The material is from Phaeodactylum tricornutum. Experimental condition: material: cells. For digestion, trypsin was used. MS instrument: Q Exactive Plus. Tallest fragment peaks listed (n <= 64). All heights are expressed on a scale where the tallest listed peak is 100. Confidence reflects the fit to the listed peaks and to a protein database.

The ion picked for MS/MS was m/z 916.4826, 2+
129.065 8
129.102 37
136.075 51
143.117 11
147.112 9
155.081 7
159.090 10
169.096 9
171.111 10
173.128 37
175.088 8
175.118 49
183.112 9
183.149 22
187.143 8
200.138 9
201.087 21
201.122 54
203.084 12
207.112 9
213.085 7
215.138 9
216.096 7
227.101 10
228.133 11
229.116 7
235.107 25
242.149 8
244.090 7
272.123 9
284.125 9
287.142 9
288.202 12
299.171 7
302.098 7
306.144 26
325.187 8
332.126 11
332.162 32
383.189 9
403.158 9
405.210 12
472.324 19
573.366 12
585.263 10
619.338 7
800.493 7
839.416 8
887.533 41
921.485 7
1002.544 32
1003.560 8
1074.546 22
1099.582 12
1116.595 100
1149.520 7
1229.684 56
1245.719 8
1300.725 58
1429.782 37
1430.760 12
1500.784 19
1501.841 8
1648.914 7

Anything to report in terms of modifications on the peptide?
None.

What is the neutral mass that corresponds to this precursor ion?
First m/z − 1.00728, then × 2: 1830.951 Da.

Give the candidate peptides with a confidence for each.
SLMAEALNDSNLTALLR
Confidence in the match: 99%
Runners-up: n/a

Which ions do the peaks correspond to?
173.128 a2 | 175.088 int(MA-CO) | 175.118 y1 | 183.112 b2-H2O | 187.143 int(LT-CO) | 200.138 int(LN-CO) | 201.087 int(AE) | 201.122 b2 | 203.084 int(MA) | 215.138 int(LT) | 228.133 int(LN) | 272.123 int(AEA) | 288.202 y2 | 299.171 int(ALN) | 332.126 int(MAE) | 332.162 b3 | 472.324 y4 | 573.366 y5 | 585.263 b6-H2O | 800.493 y7 | 887.533 y8 | 1002.544 y9 | 1099.582 y10-NH3 | 1116.595 y10 | 1229.684 y11 | 1300.725 y12 | 1429.782 y13 | 1500.784 y14

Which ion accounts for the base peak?
The peak at m/z 1116.595 comes from y10, that is, the last 10 residues (NDSNLTALLR), charge 1+.

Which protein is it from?
Uncharacterized protein (PTTT1_LOCUS2780, A0A8J9WZL0), residues 192 to 208.